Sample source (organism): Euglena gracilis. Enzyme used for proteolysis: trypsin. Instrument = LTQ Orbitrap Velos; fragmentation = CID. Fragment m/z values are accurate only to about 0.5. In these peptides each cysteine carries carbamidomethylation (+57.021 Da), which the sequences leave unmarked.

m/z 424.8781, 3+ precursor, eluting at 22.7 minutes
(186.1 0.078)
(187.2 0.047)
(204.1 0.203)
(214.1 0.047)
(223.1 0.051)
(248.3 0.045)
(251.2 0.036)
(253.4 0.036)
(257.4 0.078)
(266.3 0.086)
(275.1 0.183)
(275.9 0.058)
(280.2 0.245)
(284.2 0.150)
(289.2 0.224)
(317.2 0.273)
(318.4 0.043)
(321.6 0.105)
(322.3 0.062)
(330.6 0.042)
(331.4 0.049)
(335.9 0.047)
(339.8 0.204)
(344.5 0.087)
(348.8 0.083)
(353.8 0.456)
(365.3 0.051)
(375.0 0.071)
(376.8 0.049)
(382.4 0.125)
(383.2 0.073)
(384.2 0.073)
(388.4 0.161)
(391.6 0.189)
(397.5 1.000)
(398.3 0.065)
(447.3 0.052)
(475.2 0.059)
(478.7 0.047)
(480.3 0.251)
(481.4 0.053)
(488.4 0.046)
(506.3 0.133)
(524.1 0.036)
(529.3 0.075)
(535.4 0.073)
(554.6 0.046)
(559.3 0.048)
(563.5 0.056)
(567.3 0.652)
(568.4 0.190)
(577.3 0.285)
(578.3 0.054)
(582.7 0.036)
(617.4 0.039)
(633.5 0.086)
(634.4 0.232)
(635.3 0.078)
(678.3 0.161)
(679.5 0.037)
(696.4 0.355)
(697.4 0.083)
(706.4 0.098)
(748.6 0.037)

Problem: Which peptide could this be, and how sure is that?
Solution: M(ox)KETAESYLGK
ID confidence: very high, 99%

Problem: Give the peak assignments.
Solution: 186.1 y2-H2O | 204.1 y2 | 248.3 a2 | 280.2 b5-H2O²⁺ | 284.2 y5²⁺ | 289.2 b5²⁺ | 317.2 y3 | 339.8 y6-H2O²⁺ | 348.8 y6²⁺ | 353.8 b6²⁺ | 388.4 b7-H2O²⁺ | 397.5 b7²⁺ | 478.7 b8²⁺ | 480.3 y4 | 481.4 y4 13C | 506.3 b4 | 535.4 b9²⁺ | 559.3 b5-H2O | 567.3 y5 | 568.4 y5 13C | 577.3 b5 | 578.3 b5 13C | 678.3 y6-H2O or a6 | 696.4 y6 | 697.4 y6 13C | 706.4 b6

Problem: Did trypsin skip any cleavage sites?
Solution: The chain stayed uncut after K2, which makes 1.

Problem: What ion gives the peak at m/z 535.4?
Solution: That peak, m/z 535.4, is b9²⁺: the first 9 residues (MKETAESYL), charge 2+.

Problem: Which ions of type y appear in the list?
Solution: y2, y3, y4, y5 and y6.